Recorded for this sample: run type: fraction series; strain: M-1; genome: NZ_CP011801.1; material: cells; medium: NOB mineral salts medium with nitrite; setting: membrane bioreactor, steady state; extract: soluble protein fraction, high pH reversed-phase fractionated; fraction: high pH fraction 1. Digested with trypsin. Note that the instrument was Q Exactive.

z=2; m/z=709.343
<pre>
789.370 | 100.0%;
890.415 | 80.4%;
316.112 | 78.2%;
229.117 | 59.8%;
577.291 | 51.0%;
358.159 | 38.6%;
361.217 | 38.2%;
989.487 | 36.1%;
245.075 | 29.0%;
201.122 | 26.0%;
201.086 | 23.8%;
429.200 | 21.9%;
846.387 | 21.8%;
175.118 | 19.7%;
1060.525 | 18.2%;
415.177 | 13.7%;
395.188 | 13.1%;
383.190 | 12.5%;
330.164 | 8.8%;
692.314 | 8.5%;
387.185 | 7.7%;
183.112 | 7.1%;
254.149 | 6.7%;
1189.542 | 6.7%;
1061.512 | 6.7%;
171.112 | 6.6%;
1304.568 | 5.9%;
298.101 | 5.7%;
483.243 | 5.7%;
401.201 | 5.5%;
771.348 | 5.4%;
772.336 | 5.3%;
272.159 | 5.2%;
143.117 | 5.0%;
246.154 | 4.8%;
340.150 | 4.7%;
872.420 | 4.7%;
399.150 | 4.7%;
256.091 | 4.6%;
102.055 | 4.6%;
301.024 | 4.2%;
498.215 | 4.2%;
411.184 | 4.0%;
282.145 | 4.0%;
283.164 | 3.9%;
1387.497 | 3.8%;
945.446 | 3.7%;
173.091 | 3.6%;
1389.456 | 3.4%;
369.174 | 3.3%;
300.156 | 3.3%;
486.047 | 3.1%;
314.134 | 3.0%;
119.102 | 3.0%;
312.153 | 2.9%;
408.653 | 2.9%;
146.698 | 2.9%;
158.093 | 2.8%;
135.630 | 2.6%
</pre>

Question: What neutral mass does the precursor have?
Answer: It comes to 1416.671 Da, via (m/z − 1.00728) × 2.

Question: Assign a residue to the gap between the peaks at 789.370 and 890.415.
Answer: Peak-to-peak difference 101.045; matches threonine (T), residue mass 101.048.

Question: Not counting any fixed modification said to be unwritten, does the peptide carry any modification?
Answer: No, there is none to report.

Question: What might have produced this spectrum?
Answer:
1. IDEAVTPDTDSVR: 0.99

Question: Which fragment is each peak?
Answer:
175.118	y1
361.217	y3
577.291	y5
692.314	y6
789.370	y7
395.188	y7(2+)
890.415	y8
989.487	y9
1060.525	y10
229.117	b2
358.159	b3
429.200	b4
158.093	y1-17
772.336	y7-17
340.150	b3-18
411.184	b4-18
201.122	a2
330.164	a3
401.201	a4
143.117	int. AV-28
171.112	int. AV
173.091	int. EA-28
201.086	int. EA
245.075	int. DE
254.149	int. AVT-18
272.159	int. AVT
282.145	int. EAV-18
298.101	int. DEA-18
300.156	int. EAV
314.134	int. TPD
316.112	int. DEA
415.177	int. DEAV
102.055	imm. E